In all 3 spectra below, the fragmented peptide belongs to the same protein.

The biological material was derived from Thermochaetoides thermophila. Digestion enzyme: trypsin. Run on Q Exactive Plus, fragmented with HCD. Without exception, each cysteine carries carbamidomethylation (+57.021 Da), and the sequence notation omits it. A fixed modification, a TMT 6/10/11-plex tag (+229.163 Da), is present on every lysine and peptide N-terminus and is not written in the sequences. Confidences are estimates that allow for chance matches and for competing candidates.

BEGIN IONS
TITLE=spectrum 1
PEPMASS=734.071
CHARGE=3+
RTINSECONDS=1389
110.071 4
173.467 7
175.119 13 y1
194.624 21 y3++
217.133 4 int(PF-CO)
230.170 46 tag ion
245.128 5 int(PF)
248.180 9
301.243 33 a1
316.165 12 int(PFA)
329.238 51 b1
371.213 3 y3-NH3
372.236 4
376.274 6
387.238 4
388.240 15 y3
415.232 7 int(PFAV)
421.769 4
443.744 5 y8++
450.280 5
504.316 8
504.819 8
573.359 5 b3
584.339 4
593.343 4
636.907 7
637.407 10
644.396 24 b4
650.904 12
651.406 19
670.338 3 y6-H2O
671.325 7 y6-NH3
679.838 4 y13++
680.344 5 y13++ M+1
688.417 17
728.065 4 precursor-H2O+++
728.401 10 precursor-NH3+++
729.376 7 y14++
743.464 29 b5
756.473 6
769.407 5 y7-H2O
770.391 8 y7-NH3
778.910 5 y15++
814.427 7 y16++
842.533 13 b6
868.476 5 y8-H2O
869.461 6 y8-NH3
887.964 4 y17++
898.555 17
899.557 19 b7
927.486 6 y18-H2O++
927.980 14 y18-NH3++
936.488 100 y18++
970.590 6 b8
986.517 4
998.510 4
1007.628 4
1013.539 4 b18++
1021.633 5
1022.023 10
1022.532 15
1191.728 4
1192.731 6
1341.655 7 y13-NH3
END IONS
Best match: VPFAVVGANTEVVNADGRR, near certain

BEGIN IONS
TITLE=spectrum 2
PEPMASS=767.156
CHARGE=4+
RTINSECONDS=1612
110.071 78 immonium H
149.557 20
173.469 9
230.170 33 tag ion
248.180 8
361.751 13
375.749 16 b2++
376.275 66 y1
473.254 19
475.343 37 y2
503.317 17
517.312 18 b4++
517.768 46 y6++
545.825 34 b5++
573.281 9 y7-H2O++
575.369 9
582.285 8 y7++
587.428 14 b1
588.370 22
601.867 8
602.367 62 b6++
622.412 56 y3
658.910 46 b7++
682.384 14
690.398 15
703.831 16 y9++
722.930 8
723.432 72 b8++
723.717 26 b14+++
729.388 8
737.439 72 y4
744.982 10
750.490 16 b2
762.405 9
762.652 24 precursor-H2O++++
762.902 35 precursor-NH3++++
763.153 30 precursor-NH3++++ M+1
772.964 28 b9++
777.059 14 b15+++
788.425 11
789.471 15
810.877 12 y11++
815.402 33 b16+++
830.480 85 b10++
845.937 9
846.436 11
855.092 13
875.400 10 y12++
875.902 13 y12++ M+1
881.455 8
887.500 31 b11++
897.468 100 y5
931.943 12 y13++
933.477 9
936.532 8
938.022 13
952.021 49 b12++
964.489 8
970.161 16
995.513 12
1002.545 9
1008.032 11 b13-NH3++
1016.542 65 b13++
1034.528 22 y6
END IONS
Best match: KYPWGIIEVDNEEHCDFVK, near certain

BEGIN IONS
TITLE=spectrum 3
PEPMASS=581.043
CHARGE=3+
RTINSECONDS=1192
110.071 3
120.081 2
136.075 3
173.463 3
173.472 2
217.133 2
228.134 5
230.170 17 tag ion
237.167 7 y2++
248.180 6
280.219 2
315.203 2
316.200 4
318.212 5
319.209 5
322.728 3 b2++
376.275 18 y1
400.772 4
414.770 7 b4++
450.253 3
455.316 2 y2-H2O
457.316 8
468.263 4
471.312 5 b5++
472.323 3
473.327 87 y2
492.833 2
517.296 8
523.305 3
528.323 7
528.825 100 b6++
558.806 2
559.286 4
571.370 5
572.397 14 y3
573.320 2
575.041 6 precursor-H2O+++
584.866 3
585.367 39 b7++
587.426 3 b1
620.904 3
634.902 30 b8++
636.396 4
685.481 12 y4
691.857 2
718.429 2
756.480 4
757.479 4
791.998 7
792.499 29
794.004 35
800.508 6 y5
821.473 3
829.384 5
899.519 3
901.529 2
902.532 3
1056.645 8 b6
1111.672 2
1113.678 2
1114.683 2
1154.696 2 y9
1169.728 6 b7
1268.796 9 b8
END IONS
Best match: KGPSLDIVPK, near certain

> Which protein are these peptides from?
Septin-like protein (CTHT_0032480, G0S572, Chaetomium thermophilum).

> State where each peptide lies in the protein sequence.
KGPSLDIVPK (239-248), VPFAVVGANTEVVNADGRR (405-423), KYPWGIIEVDNEEHCDFVK (428-446).

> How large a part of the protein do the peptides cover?
48 of the 580 residues, or 8%.